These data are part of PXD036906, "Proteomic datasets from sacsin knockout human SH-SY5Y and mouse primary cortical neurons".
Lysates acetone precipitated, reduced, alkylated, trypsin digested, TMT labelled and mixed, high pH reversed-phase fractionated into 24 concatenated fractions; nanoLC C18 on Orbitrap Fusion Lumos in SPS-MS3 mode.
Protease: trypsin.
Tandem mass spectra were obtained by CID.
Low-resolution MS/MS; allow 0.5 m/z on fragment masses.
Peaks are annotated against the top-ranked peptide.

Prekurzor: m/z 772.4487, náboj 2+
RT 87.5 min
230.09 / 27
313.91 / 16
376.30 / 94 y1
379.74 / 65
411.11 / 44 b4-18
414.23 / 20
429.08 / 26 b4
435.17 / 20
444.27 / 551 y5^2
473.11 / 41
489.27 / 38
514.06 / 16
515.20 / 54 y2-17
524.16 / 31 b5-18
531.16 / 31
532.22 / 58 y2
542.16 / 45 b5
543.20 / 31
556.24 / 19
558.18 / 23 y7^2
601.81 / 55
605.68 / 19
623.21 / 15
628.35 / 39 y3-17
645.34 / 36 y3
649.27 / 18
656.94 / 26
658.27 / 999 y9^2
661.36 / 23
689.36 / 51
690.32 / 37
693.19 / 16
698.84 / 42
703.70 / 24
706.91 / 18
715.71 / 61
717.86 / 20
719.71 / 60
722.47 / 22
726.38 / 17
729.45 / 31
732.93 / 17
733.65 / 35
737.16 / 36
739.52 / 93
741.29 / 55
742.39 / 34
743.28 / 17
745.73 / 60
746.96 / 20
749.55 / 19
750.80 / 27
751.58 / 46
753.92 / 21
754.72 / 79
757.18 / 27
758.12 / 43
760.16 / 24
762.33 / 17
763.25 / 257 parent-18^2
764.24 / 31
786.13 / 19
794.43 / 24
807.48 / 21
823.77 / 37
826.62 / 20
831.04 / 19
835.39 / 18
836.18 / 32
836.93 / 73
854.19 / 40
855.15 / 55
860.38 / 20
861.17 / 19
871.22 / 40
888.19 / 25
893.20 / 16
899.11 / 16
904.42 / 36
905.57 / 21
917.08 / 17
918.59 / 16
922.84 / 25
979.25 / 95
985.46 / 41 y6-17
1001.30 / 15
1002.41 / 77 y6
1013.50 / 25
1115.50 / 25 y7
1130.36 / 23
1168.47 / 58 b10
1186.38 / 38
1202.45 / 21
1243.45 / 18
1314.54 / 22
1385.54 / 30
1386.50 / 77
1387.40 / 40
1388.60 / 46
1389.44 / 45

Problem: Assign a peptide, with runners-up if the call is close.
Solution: [Acetyl]-ADLSLDELIRK[TMT6plex]
Chance of being right: 99%

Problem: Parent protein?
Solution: Polymerase delta-interacting protein 3 (Poldip3, Q8BG81), residues 2 to 12.